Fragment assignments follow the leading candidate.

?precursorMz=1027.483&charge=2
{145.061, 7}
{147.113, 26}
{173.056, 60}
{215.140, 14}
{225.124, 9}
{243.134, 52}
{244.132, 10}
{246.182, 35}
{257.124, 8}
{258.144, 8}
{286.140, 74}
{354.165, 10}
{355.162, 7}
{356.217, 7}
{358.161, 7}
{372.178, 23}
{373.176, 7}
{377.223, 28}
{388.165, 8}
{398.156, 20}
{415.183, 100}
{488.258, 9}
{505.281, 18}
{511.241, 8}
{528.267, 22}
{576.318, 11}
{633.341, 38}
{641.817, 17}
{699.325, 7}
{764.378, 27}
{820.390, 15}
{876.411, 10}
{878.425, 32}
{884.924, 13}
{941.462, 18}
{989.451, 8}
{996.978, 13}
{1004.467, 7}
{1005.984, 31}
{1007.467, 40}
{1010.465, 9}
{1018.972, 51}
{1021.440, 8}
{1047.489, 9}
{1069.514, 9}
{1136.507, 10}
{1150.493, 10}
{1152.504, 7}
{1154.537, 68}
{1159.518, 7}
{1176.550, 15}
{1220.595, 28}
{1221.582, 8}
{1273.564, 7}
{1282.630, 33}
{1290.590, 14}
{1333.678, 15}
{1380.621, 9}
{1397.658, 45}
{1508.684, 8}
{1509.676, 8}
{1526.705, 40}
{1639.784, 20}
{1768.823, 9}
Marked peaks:
147.11 → y1
246.18 → y2
377.22 → y3
505.28 → y4
576.32 → y5
633.34 → y6
764.38 → y7
878.43 → y8
1007.47 → y9
1154.54 → y10
1282.63 → y11
641.82 → y11²⁺
1397.66 → y12
699.33 → y12²⁺
1526.71 → y13
1639.78 → y14
820.39 → y14²⁺
1768.82 → y15
884.92 → y15²⁺
941.46 → y16²⁺
173.06 → b1
286.14 → b2
415.18 → b3
528.27 → b4
1176.55 → b9
1290.59 → b10
488.26 → y4-NH3
989.45 → y9-H2O
1380.62 → y12-NH3
1508.68 → y13-H2O
1509.68 → y13-NH3
876.41 → y15-NH3²⁺
1159.52 → b9-NH3
1273.56 → b10-NH3
145.06 → a1
258.14 → a2
1018.97 → precursor-NH3²⁺
215.14 → internal IE-CO
225.12 → internal IE-H2O
243.13 → internal IE
244.13 → internal DK
257.12 → internal GAQ
354.17 → internal ELE-H2O
355.16 → internal EDK-H2O
356.22 → internal IEL
358.16 → internal LED
372.18 → internal ELE
373.18 → internal EDK
388.17 → internal MGAQ
Sequence: (carb)-EIELEDKFENMGAQMVK (prob. 90%)
Modified residues: carbamylation on the N-terminus
Elemental formula: C87H140N22O31S2
Explained intensity: 85%
Cleavages seen: 16 of 16
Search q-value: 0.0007
Observed mass: 2052.951 Da

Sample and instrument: Digestion enzyme: trypsin. Spectra from Q Exactive, fragmentation method HCD.